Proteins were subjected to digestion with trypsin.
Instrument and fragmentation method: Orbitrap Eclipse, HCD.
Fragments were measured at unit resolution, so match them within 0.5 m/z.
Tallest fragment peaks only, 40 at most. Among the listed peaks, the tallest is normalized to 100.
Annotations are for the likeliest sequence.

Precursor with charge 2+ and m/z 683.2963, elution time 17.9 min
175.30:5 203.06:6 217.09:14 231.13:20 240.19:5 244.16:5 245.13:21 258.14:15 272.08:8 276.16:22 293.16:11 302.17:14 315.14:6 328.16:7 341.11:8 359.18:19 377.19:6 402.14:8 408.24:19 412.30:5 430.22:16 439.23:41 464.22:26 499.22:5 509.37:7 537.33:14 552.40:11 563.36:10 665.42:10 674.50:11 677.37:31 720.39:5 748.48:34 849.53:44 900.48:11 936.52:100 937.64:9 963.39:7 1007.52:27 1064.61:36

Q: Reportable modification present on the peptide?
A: Negative.

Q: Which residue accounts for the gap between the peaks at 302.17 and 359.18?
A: They sit 57.01 apart, and that matches glycine (G) (residue mass 57.02).

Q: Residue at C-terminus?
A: Arginine [R].

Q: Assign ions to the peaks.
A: 175.30 y1 +R; 377.19 y3 +SD; 464.22 y4 +S; 563.36 y5 +V; 677.37 y6 +N; 748.48 y7 +A; 849.53 y8 +T; 936.52 y9 +S; 1007.52 y10 +A; 1064.61 y11 +G; 231.13 b2 +DD; 302.17 b3 +A; 359.18 b4 +G; 430.22 b5 +A; 272.08 y2-H2O; 341.11 b4-H2O; 412.30 b5-H2O; 499.22 b6-H2O; 203.06 a2; 402.14 a5; 674.50 precursor-H2O++; 937.64 y9 isotope

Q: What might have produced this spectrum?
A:
  DDAGASTANVSSDR | 99%

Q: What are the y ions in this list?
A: y1, y3, y4, y5, y6, y7, y8, y9, y10 and y11.

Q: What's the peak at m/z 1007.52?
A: m/z 1007.52, ion y10, the last 10 residues (ASTANVSSDR), charge 1+.

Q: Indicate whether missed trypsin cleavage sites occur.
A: The peptide contains none.